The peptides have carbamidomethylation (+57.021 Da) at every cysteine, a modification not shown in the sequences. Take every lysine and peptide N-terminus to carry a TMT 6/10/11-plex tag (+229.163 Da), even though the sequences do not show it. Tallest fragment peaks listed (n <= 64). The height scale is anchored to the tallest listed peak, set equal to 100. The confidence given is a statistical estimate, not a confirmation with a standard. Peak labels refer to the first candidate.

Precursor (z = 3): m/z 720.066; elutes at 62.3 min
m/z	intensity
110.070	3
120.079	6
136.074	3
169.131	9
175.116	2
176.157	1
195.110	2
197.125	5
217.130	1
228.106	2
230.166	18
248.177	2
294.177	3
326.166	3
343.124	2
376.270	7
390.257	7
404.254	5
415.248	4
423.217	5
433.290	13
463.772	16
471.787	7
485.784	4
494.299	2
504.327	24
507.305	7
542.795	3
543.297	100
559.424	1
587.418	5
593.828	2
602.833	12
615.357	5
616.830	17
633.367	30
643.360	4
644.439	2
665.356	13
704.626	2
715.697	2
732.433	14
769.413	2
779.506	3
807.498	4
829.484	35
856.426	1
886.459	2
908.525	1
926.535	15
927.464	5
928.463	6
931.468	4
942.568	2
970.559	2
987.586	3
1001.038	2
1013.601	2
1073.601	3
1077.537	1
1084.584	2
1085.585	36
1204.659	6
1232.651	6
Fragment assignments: b_5++ (543.297), b_5 (1085.585), y_6 (829.484), y_4 (633.367), y_3 (504.327), whole tag (230.166), b_6++ (616.830), y_7++ (463.772), y_7 (926.535), y_5 (732.433), y_2 (433.290), b_7++ (665.356), internal-PV-CO (169.131), y_1 (376.270), b_6 (1232.651), a_6 (1204.659), imm F (120.079), b_1 (587.418), internal-PV (197.125), b_3++ (404.254), internal-PPVE (423.217), y_4-H2O (615.357), b_4++ (485.784), y_6++ (415.248), b_3 (807.498), a_3 (779.506), imm Y (136.074), y_8 (1073.601), internal-PVE (326.166), internal-PPV (294.177), b_4 (970.559), b_2 (644.439), internal-PP (195.110), a_4 (942.568), a_1 (559.424), y_7-H2O (908.525)
Candidate: KGYYDFPPVEAGK (99%)
Chemical formula: C94[13C]12H159N18[15N]3O26; Monoisotopic mass: 2157.2079 Da; Explained intensity: 83%; Backbone bonds with an ion: 12 of 12; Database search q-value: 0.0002; Precursor neutral mass: 2157.176 Da

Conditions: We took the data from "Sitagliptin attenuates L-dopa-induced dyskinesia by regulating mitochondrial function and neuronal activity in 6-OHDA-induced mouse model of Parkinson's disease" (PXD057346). Sample: Mus musculus. Conditions of this sample: run type: fraction series; material: striatum; mixed conditions: vehicle + L-dopa and sitagliptin + L-dopa; fraction: fraction 09. Enzymatic digestion was performed using trypsin. The measurements used Orbitrap Exploris 240 as the mass spectrometer and HCD for fragmentation.